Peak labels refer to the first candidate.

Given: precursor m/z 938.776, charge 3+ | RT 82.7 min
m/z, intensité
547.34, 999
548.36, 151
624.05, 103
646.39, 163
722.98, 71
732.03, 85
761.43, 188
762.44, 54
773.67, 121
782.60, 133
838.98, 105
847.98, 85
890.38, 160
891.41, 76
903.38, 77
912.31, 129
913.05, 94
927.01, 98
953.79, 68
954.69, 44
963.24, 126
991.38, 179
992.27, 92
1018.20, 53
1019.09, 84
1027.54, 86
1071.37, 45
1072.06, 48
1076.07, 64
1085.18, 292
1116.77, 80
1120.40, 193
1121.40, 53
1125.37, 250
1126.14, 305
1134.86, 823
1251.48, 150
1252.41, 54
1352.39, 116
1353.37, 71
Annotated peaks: 547.34 -> y5 | 646.39 -> y6 | 761.43 -> y7 | 890.38 -> y8 | 991.38 -> y9 | 1120.40 -> y10 | 1251.48 -> y11 | 1352.39 -> y12 | 1071.37 -> y17^2 | 624.05 -> b9^2 | 732.03 -> b11^2 | 782.60 -> b12^2 | 847.98 -> b13^2 | 912.31 -> b14^2 | 1027.54 -> b16^2 | 1085.18 -> b17^2 | 1134.86 -> b18^2 | 722.98 -> b11-H2O^2 | 838.98 -> b13-H2O^2 | 903.38 -> b14-H2O^2 | 953.79 -> b15-H2O^2 | 1076.07 -> b17-H2O^2 | 1125.37 -> b18-H2O^2 | 963.24 -> b15^2 or y15^2 | 548.36 -> y5 iso1 | 762.44 -> y7 iso1 | 891.41 -> y8 iso1 | 992.27 -> y9 iso1 | 1121.40 -> y10 iso1 | 1252.41 -> y11 iso1 | 1353.37 -> y12 iso1
Sequence: LAETEETDK(+229.16)SETMETEDVPTSSR (90%)
Calculated mass: 2813.2963 Da
Share of listed intensity explained: 85%
Bonds covered: 10 of 22
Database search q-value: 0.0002
Species: Mus musculus
Precursor neutral mass: 2813.306 Da

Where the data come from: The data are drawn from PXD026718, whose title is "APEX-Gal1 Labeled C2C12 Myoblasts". The sample material stems from Mus musculus. Conditions of this sample: strain: C2C12; material: myoblast cells; treatment: APEX-galectin-1 proximity labeling; extract: streptavidin enrichment of biotinylated proteins. For digestion, trypsin was used. Fragmentation was carried out by CID, with Orbitrap Fusion as the instrument. Fragment m/z values are accurate only to about 0.5.